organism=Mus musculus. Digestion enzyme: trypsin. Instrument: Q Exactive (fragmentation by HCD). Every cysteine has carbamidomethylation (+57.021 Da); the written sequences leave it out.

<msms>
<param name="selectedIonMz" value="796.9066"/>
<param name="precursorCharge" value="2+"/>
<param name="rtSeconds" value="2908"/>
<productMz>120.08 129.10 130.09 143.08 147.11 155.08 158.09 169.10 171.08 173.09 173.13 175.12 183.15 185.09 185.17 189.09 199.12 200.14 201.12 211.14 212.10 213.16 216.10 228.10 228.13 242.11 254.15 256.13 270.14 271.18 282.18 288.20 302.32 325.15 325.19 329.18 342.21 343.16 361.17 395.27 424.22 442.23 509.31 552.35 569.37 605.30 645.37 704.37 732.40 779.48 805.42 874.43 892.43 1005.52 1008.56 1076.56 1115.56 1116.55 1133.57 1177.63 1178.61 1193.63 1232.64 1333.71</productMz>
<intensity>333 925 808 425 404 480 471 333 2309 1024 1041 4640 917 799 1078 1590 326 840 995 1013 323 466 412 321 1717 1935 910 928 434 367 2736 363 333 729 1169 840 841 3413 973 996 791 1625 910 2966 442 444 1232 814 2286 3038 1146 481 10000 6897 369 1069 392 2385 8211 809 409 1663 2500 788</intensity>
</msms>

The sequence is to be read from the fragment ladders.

The precursor m/z of 796.9066 at charge 2+ translates to a neutral mass of 1591.799 Da.

y series, C-terminal end first, starting from the mass of water plus a proton (19.018):
y1 175.12: +156.10 = R
y2 288.20: +113.08 = L/I
y? 645.37: +357.17 = an unread stretch
y? 732.40: +87.03 = S
y? 892.43: +160.03 = C(+57.02)
y? 1005.52: +113.09 = L/I
y? 1133.57: +128.05 = Q
y? 1232.64: +99.07 = V
y? 1333.71: +101.07 = T
From the last y ion to the whole peptide (MH+): 259.10 = a gap, perhaps C(+57.02) + V, or M + Q

For the b series, read from the N-terminus and start from a proton (1.007):
b2 189.09: +188.08 = a gap, perhaps S + T
b4 361.17: +172.08 = a gap, perhaps A + T

The complement of y 1333.71 lies 71.01 from b 189.09: A

Putting the steps together: [gap 188.08]ATVQLCS[gap 357.17]LR. This is not a full sequence. I and L are not distinguished.

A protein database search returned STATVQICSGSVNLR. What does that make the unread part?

ST weighs 188.080, for the gap of 188.08.
GSVN weighs 357.165, for the gap of 357.17.
Peptide mass: 1591.799 Da (calculated).

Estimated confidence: 99%
Matched peaks:
m/z 892.43: y8
m/z 1133.57: y10
m/z 1005.52: y9
m/z 175.12: y1
m/z 343.16: b4-H2O
m/z 1232.64: y11
m/z 1116.55: y10-NH3
m/z 171.08: b2-H2O
m/z 732.40: y7
m/z 242.11: b3-H2O
m/z 228.13: internal VQ
m/z 442.23: b5-H2O
m/z 189.09: b2
m/z 645.37: y6
m/z 173.13: internal TV-CO
m/z 173.09: internal TA
m/z 201.12: internal TV
m/z 361.17: b4
m/z 200.14: internal VQ-CO
m/z 329.18: internal TVQ
m/z 1333.71: y12
m/z 874.43: y8-H2O
m/z 155.08: internal TA-H2O
m/z 158.09: y1-NH3
m/z 1115.56: y10-H2O
m/z 271.18: y2-NH3
m/z 288.20: y2